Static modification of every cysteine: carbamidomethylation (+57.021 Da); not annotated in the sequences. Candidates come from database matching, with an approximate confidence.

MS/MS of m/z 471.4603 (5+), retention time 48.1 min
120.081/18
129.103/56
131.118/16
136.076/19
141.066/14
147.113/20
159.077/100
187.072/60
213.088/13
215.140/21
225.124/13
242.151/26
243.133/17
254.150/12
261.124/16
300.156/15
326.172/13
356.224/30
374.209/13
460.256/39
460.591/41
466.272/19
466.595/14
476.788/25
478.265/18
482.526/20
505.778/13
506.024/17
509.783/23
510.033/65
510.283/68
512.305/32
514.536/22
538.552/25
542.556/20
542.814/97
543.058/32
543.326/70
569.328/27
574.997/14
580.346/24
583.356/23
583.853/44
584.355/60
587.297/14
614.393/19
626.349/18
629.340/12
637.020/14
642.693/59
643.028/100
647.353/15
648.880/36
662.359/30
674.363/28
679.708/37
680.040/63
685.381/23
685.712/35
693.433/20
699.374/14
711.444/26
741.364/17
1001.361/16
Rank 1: DALQGFKITQNNAMKISFAKK
Conf.: 0.99
Theoretical neutral mass: 2352.2624 Da; Backbone bonds with an ion: 11 of 20; From protein: U1 small nuclear ribonucleoprotein A (SNRPA, P09012); Protein positions: 262-282; Protein's organism: Homo sapiens; Observed mass: 2352.265 Da; Order taken from the database: D1-A2, G5-T9, M14-K15, S17-K20
Peak labels: 120.081 [Imm-F]; 129.103 [y1-H2O]; 147.113 [y1]; 159.077 [a2]; 187.072 [b2]; 300.156 [b3]; 460.591 [y12+++]; 476.788 [y8++]; 512.305 [y9++]; 569.328 [y10++]; 580.346 [y5]; 626.349 [y11++]; 642.693 [y17+++]; 643.028 [y17+++ isotope]; 685.381 [y18+++]; 685.712 [y18+++ isotope]; 693.433 [y6]

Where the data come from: The sample under study is from Homo sapiens. Digestion: trypsin. The fragmentation method was HCD.